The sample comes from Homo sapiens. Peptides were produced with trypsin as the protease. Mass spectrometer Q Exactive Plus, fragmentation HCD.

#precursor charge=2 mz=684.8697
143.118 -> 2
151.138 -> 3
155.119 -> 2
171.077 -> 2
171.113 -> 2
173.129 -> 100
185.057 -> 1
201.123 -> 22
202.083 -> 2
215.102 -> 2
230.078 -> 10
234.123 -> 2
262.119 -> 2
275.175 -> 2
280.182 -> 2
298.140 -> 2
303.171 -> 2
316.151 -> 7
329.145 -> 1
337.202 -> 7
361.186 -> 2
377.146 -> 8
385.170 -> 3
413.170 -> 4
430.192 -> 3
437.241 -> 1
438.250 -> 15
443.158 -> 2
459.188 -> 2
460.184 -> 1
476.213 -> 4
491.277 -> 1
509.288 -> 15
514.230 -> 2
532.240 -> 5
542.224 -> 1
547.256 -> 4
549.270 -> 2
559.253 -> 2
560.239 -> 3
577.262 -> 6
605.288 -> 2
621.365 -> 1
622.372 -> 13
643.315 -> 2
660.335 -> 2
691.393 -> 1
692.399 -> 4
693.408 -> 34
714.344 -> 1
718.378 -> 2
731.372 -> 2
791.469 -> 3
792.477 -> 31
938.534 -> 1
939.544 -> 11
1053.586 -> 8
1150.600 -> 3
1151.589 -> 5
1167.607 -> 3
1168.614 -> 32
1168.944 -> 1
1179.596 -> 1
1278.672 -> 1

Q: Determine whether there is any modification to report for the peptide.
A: Yes (a SILAC label on K13).

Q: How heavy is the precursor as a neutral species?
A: 1367.725 Da, from (m/z − 1.00728) × 2.

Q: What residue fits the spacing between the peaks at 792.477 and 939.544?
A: Gap 147.067: phenylalanine (F), residue mass 147.068.

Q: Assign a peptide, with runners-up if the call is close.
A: TVDNFVALATGEK[Label:2H(4)], probability 99%

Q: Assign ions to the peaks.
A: 143.12 [internal VA-CO], 151.14 [y1], 171.11 [internal VA], 173.13 [a2], 201.12 [b2], 202.08 [internal DN-CO], 215.10 [internal VD], 230.08 [internal DN], 234.12 [internal NF-CO], 262.12 [internal NF], 280.18 [y2], 298.14 [b3-H2O], 316.15 [b3], 329.15 [internal VDN], 337.20 [y3], 361.19 [internal NFV], 377.15 [internal DNF], 413.17 [b4-NH3], 430.19 [b4], 438.25 [y4], 476.21 [internal VDNF], 491.28 [y5-H2O], 509.29 [y5], 549.27 [a5], 559.25 [b5-H2O], 560.24 [b5-NH3], 577.26 [b5], 622.37 [y6], 693.41 [y7], 792.48 [y8], 939.54 [y9], 1053.59 [y10], 1150.60 [y11-H2O], 1151.59 [y11-NH3], 1168.61 [y11]

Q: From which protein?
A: Peptidyl-prolyl cis-trans isomerase B (PPIB, P23284), residues 72 to 84.

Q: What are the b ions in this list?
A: b2, b3, b4 and b5.

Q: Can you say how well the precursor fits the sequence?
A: The calculated m/z comes out at 684.8690, for an error of +1.0 ppm.

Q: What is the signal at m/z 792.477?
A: The m/z 792.477 peak is y8, meaning the last 8 residues (VALATGEK), charge 1+.